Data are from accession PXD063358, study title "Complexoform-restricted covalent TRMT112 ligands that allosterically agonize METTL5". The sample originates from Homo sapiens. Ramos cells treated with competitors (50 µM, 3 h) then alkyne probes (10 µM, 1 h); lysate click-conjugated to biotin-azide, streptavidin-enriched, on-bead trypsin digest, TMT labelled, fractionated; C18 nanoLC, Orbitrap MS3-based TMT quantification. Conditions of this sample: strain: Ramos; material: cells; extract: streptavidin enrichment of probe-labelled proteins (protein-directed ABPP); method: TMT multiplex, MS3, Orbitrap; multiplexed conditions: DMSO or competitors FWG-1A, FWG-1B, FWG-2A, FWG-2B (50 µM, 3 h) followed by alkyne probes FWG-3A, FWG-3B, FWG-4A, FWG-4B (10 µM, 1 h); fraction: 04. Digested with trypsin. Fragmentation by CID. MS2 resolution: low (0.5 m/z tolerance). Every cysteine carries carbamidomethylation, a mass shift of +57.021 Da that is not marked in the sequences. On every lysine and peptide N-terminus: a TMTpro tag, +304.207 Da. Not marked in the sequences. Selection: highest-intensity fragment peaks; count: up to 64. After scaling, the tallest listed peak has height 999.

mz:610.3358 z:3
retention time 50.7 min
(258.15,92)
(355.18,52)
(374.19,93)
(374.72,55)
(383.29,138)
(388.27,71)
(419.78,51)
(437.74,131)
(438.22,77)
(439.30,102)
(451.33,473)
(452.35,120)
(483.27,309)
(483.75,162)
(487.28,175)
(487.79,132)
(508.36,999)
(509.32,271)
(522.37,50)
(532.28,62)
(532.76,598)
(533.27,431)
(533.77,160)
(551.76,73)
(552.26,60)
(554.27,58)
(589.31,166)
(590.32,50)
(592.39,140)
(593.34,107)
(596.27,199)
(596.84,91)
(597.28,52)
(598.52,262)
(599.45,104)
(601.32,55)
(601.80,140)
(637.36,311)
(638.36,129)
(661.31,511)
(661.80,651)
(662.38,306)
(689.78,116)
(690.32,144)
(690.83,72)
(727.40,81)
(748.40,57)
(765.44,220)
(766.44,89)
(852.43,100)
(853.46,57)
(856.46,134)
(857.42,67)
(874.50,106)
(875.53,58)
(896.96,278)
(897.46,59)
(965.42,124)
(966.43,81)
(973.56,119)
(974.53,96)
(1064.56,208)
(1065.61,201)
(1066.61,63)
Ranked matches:
  M(+15.99)AEAELVQEGK [99%]
Chemical formula: C66[13C]14H135N15[15N]4O26S; Error: -2.3 ppm; Matched intensity: 49%; Backbone bonds with an ion: 8 of 10; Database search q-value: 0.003; Protein: Caspase-14 (CASP14, P31944); Position in protein: 213-223; Stretches of unproven order: M1-E3
Labelled peaks:
- 383.29: y4++
- 451.33: y1+
- 483.27: b6++
- 508.36: y2+
- 509.32: y2+ 13C
- 532.76: b7++
- 554.27: y7++
- 589.31: y8++
- 596.84: b8++
- 637.36: y3+
- 638.36: y3+ 13C
- 661.80: b9++
- 690.32: b10++
- 748.40: y4-NH3+
- 765.44: y4+
- 766.44: y4+ 13C
- 852.43: b5+
- 853.46: b5+ 13C
- 965.42: b6+
- 966.43: b6+ 13C
- 1064.56: b7+